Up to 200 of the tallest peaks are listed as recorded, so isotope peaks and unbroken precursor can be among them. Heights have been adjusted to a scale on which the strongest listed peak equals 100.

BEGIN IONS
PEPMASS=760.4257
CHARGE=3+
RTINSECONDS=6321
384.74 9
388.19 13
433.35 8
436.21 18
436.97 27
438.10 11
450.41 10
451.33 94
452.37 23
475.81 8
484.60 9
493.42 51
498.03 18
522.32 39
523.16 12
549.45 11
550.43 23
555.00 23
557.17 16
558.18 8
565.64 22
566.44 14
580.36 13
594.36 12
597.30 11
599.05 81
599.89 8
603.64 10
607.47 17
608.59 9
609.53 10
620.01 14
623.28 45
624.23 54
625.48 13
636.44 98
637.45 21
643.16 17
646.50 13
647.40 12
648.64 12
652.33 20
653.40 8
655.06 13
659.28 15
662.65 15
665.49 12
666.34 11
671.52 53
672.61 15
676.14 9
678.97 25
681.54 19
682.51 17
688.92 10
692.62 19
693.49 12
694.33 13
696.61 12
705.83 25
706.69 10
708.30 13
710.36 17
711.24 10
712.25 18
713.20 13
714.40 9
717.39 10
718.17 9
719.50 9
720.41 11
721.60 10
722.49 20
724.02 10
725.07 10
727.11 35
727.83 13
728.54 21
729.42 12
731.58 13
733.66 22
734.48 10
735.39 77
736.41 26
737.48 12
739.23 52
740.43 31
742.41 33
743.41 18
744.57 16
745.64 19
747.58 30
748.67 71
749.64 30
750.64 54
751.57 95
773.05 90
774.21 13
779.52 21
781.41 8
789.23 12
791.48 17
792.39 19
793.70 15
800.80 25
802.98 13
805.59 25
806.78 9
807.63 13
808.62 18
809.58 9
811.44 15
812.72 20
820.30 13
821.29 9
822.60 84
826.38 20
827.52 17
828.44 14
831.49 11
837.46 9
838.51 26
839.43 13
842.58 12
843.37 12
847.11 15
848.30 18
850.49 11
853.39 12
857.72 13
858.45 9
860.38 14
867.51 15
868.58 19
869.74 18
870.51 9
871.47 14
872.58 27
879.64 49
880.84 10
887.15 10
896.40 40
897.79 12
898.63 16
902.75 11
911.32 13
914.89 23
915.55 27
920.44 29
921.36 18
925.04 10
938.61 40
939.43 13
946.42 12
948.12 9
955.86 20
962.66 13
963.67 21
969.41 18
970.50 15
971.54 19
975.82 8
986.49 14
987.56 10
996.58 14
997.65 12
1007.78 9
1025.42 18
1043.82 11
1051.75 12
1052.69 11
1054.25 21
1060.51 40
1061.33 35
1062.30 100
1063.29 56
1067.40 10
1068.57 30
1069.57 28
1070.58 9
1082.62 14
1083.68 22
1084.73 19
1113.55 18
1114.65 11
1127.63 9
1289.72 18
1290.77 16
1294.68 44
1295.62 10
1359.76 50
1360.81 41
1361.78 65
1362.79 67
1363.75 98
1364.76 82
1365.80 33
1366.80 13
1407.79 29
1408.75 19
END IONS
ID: (tmtpro)-QFGISTPGSDLHVNAK(tmtpro)
Estimated probability: 99%
Mods: a TMTpro tag on the N-terminus and a TMTpro tag on K16; Calculated mass: 2278.2567 Da; Matched intensity: 22%; Backbone bonds with an ion: 11 of 15; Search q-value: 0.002; Protein: Neuroblast differentiation-associated protein AHNAK (AHNAK, Q09666); Position in protein: 5410-5425; Species: Homo sapiens; Neutral mass: 2278.255 Da; Cleavage: one end was not made by the enzyme; Residues the ladder does not order: Q1-F2, G3-S5, S9-D10
Interpreted peaks: 433.35 (b1 or y1-H2O); 451.33 (y1); 452.37 (y1 13C); 493.42 (y6 2+); 522.32 (y2); 523.16 (y2 13C); 580.36 (b2); 594.36 (y8 2+); 623.28 (y9 2+); 636.44 (y3); 671.52 (y10 2+); 735.39 (y4); 736.41 (y4 13C); 773.05 (b12 2+); 822.60 (b13 2+); 837.46 (b5); 850.49 (y14 2+); 872.58 (y5); 879.64 (b14 2+); 938.61 (b6); 939.43 (b6 13C); 1294.68 (b10); 1295.62 (b10 13C); 1407.79 (b11); 1408.75 (b11 13C)

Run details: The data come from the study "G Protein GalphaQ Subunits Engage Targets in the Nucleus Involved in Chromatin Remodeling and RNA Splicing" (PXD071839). Source organism: Homo sapiens. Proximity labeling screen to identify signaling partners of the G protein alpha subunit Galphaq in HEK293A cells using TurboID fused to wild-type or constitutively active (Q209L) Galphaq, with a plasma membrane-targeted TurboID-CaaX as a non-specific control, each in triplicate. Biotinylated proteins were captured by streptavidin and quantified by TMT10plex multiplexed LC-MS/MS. Sample conditions: strain: HEK293A; material: cells; extract: streptavidin pulldown of biotinylated proteins; multiplexed conditions: Galphaq(Q209L)-TurboID, Galphaq(wild type)-TurboID, TurboID-CaaX control. The peptides result from digestion with trypsin. Spectra were recorded on Orbitrap Fusion using CID fragmentation. The fragment scans are low resolution (about ±0.5 m/z).